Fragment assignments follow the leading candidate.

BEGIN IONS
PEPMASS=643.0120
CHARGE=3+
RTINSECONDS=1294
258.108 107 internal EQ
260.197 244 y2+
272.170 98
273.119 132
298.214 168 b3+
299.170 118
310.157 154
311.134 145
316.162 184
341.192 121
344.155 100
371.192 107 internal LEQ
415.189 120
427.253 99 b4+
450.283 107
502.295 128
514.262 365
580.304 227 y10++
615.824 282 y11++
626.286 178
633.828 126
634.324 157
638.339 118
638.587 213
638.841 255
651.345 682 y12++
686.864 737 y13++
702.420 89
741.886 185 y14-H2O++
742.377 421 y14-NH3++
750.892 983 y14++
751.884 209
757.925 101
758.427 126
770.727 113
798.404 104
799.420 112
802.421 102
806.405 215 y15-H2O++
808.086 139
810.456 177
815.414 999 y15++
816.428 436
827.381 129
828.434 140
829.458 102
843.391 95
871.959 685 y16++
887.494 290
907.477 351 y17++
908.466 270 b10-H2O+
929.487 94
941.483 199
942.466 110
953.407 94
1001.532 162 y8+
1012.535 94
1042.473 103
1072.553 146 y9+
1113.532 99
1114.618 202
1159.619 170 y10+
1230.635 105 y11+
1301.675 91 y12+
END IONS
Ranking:
- LALEQAAASAAQQREELK (prob. 99%)
Modified residues: none; Chemical formula: C81H139N25O29; Theoretical neutral mass: 1926.0171 Da; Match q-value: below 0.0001; Protein: Zf-TFIIB domain-containing protein (HNV28_30685, A0A7Y4JJ79); Residues: 28-45; Order not shown by the fragments: A11-E16, L17-K18

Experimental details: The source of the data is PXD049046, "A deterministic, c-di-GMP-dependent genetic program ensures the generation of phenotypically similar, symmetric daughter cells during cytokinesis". Sample: Myxococcus xanthus. Conditions of this sample: material: cells; treatment: biotin 100 µM and cephalexin 35 µg/ml; time: 4 h; medium: 1% CTT liquid medium; extract: streptavidin enrichment of biotinylated proteins, on-bead tryptic digest. Cleaved with trypsin. Note that the data were acquired on Orbitrap Exploris 480 with HCD fragmentation.